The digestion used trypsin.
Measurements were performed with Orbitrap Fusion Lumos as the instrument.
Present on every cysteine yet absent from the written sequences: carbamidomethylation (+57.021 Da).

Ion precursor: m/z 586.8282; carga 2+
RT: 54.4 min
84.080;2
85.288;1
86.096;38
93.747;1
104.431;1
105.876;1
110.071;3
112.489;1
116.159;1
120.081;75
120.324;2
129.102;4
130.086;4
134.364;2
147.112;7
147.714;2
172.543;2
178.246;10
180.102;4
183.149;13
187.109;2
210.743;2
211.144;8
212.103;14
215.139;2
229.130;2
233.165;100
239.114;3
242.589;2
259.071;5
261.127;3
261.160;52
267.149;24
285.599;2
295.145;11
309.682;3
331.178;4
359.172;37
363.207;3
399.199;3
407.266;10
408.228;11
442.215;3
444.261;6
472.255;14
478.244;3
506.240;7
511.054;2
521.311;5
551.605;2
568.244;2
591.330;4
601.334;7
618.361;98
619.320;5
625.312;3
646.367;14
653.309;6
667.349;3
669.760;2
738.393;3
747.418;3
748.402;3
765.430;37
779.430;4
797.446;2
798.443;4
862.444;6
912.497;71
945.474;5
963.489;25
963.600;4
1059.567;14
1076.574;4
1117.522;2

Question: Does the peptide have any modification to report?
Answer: None.

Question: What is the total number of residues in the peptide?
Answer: 9 residues.

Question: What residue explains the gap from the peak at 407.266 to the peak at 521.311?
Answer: A residue mass of 114.043, that of asparagine (N), matches the observed gap of 114.045.

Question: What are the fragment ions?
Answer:
y_1 +K: 147.11
y_3 +FI: 407.27
y_4 +N: 521.31
y_5 +P: 618.36
y_5^2: 309.68
y_6 +F: 765.43
y_7 +F: 912.50
y_8 +F: 1059.57
b_2 +LF: 261.16
b_3 +F: 408.23
y_1-18: 129.10
y_1-17: 130.09
y_5-17: 601.33
y_6-17: 748.40
a_2: 233.17
internal PN: 212.10
internal FF-28: 267.15
internal FF: 295.15
internal FPN: 359.17
internal FFF: 442.22
internal PNFI: 472.26
internal FFPN: 506.24
imm K-17: 84.08
imm L/I: 86.10
imm F: 120.08

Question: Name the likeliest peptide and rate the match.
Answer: {"LFFFPNFIK": 0.99}

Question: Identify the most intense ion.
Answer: Peak at m/z 233.165, assigned a_2: the first 2 residues (LF), charge 1+, minus CO.

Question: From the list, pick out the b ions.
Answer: b2 and b3.

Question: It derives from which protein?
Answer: DUF4492 domain-containing protein (CTI16_10835, A0A0H5B7V1), residues 44 to 52; it is shared, with other genes numbering 3.

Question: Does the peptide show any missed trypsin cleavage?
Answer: None present.